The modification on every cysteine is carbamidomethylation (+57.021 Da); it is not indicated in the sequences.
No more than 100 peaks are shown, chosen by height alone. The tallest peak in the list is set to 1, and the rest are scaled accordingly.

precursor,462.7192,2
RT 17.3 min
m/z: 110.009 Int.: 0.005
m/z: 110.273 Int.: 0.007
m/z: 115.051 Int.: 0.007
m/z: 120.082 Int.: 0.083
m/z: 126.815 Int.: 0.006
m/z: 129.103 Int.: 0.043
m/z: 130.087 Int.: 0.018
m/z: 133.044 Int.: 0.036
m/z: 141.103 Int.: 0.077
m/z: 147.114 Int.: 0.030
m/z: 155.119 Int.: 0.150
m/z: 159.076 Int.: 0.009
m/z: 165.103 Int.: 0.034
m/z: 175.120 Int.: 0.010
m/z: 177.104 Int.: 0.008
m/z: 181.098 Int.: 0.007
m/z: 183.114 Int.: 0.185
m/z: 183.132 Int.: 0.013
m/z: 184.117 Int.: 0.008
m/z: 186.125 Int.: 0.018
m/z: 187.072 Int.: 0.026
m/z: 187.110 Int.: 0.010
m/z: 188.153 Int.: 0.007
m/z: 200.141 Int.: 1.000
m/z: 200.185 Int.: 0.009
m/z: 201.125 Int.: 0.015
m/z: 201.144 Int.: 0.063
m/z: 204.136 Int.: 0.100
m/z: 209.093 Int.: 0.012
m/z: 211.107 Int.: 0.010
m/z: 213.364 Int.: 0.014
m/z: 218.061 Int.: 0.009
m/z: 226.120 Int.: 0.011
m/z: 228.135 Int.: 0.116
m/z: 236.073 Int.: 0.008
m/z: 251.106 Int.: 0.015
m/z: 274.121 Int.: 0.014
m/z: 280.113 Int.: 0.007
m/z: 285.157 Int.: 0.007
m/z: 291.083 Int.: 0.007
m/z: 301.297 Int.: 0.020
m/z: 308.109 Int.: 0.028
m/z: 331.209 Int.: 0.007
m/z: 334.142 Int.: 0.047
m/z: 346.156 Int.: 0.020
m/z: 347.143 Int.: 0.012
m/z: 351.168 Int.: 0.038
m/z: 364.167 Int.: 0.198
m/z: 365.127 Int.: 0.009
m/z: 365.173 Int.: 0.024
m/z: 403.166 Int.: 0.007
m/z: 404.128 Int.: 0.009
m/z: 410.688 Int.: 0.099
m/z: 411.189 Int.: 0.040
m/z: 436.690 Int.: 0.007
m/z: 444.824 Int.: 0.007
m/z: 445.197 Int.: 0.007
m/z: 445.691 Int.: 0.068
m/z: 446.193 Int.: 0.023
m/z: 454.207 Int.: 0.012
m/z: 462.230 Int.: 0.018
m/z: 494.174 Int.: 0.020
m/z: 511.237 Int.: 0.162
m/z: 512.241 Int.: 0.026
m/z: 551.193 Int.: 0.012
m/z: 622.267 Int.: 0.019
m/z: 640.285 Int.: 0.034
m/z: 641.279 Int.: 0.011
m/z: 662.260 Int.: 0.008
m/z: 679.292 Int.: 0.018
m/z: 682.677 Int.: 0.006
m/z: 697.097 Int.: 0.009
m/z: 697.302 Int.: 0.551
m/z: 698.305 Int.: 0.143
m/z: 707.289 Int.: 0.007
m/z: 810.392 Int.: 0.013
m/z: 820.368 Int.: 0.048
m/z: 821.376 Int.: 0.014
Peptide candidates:
  NIGEFCGK (confidence 99%)
Modifications: only the fixed ones
Intensity explained: 72%
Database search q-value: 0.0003
Protein match: Complement C1r subcomponent (C1R, P00736)
Location: 263-270
Organism: Homo sapiens
Order not fixed by the main ion series: none
Interpreted peaks: y1 +K = 147.114, y2 +G = 204.136, y3 +C = 364.167, y4 +F = 511.237, y5 +E = 640.285, y6 +G = 697.302, y7 +I = 810.392, b2 +NI = 228.135, b3 +G = 285.157, y1-H2O = 129.103, y1-NH3 = 130.087, y2-H2O = 186.125, y2-NH3 = 187.110, y3-H2O = 346.156, y3-NH3 = 347.143, y5-H2O = 622.267, y6-H2O = 679.292, b2-NH3 = 211.107, a2 = 200.141, p-NH3++ = 454.207, int GE-CO = 159.076, int GE = 187.072, int CG = 218.061, int FC-CO = 280.113, int FC = 308.109, int GEF = 334.142, int GEFC = 494.174, immonium F = 120.082, immonium C(cam) = 133.044, a2 iso1 = 201.144, y3 iso1 = 365.173, y4 iso1 = 512.241, y6 iso1 = 698.305

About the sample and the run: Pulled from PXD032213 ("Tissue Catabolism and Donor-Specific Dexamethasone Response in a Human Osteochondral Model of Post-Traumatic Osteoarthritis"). Taxonomy: Homo sapiens. Sample conditions: material: explant culture medium; clinical group: normal (Collins grade 0-1); treatment: mechanical injury + TNF-alpha/IL-6/sIL-6R; dose: 60% strain impact; 25 ng/mL TNF-alpha + 50 ng/mL IL-6 + 250 ng/mL sIL-6R; time: pooled medium days 3-21; medium: low-glucose phenol red-free DMEM. Enzyme: trypsin. Note that the data were acquired on Q Exactive HF-X with HCD fragmentation.